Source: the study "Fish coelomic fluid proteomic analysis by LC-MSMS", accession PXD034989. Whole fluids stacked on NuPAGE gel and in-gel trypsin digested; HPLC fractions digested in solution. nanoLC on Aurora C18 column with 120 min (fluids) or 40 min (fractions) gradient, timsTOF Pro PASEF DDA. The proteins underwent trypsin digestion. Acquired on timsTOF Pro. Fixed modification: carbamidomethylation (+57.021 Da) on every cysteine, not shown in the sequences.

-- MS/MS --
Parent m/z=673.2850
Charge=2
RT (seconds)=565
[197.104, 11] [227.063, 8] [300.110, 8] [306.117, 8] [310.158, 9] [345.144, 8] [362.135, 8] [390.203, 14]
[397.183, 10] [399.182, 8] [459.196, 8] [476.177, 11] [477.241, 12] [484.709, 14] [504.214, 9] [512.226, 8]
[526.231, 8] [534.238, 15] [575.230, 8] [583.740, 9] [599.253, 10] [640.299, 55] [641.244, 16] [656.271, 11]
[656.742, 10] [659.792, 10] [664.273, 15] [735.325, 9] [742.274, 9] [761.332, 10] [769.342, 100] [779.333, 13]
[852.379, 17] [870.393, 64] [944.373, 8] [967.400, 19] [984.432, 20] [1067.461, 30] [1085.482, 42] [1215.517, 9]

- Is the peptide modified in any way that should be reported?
  No, nothing to report.

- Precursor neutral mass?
  The expression (m/z − 1.00728) × 2 evaluates to 1344.555 Da.

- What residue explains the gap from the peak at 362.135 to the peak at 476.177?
  The interval measures 114.042 and matches asparagine (N), residue mass 114.043.

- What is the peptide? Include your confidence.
  METNTEYSTNR
ID confidence: 99%

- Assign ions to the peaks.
  362.135 [b3]; 390.203 [y3]; 476.177 [b4]; 477.241 [y4]; 534.238 [y9-H2O²⁺]; 599.253 [y10-NH3²⁺]; 640.299 [y5]; 664.273 [precursor-H2O²⁺]; 769.342 [y6]; 852.379 [y7-H2O]; 870.393 [y7]; 967.400 [y8-NH3]; 984.432 [y8]; 1067.461 [y9-H2O]; 1085.482 [y9]

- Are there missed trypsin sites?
  None were missed.